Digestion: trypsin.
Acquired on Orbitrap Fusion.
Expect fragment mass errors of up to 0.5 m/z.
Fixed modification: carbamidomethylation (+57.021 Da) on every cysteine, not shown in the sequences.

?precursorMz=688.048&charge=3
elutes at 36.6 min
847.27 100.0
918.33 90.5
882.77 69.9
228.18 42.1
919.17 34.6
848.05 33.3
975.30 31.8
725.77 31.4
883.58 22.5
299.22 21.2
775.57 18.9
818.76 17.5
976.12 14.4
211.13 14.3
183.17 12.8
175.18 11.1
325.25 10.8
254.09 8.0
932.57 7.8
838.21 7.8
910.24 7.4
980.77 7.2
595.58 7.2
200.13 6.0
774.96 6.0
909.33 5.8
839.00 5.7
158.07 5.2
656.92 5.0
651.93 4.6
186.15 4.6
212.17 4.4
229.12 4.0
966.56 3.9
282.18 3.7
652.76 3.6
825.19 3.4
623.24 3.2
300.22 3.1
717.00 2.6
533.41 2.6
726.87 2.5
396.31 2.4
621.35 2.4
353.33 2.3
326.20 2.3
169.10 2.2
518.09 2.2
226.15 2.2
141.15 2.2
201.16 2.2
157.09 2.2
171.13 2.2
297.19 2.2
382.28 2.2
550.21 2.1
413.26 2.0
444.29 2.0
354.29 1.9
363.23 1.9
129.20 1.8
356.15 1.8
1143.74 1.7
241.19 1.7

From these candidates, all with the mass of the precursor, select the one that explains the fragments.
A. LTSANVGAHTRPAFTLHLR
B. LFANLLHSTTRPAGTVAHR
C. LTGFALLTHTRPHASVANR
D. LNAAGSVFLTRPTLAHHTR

The answer is LNAAGSVFLTRPTLAHHTR, option D.

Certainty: secure
Peak assignments: y1 (175.18); a2 (200.13); b2-NH3 (211.13); b2 (228.18); b3-NH3 (282.18); b3 (299.22); y3-NH3 (396.31); y3 (413.26); y4 (550.21); y5 (621.35); y11^2+ (651.93); y12^2+ (725.77); y13^2+ (774.96); y14^2+ (818.76); y15^2+ (847.27); y16^2+ (882.77); y17^2+ (918.33); y8 (932.57); y18^2+ (975.30)